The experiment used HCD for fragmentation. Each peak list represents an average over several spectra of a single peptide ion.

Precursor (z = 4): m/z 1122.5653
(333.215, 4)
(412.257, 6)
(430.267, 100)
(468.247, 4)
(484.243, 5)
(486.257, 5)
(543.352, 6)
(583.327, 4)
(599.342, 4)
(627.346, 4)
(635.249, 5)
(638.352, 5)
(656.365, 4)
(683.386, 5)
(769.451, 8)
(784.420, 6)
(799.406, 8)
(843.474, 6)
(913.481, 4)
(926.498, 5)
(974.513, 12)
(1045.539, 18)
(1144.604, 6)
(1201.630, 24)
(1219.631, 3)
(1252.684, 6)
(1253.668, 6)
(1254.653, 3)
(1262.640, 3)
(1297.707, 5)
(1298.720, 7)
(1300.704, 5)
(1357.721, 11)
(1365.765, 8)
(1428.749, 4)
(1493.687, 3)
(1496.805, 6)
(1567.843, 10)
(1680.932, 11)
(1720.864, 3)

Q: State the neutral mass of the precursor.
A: In daltons, 4486.232, from (m/z − 1.00728) × 4.

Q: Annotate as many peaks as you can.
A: 333.215 y3 +SVK, 430.267 y4 +P, 543.352 y5 +I, 974.513 y9, 1045.539 y10 +A, 1144.604 y11 +V, 1201.630 y12 +G, 1300.704 y13 +V, 1357.721 y14 +G, 1428.749 y15 +A, 1720.864 y17 +EY, 486.257 b5, 599.342 b6 +L, 656.365 b7 +G, 769.451 b8 +I, 1252.684 b12, 1365.765 b13 +I, 683.386 b13(2+), 1496.805 b14 +M, 1567.843 b15 +A, 784.420 b15(2+), 1680.932 b16 +I, 412.257 y4-H2O, 468.247 b5-H2O, 638.352 b7-H2O, 484.243 internal KPEE, 1253.668 b12 isotope, 1254.653 b12 2nd isotope

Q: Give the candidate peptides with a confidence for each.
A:
1) SLADVLGIKPEEIMAIGDQENDIAMIEYAGVGVAMDNAIPSVK - 99%

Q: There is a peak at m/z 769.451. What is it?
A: At m/z 769.451: b8, corresponding to the first 8 residues (SLADVLGI), charge 1+.

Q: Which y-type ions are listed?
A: y3, y4, y5, y9, y10, y11, y12, y13, y14, y15 and y17.

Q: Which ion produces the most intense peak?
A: The m/z 430.267 peak is y4, meaning the last 4 residues (PSVK), charge 1+.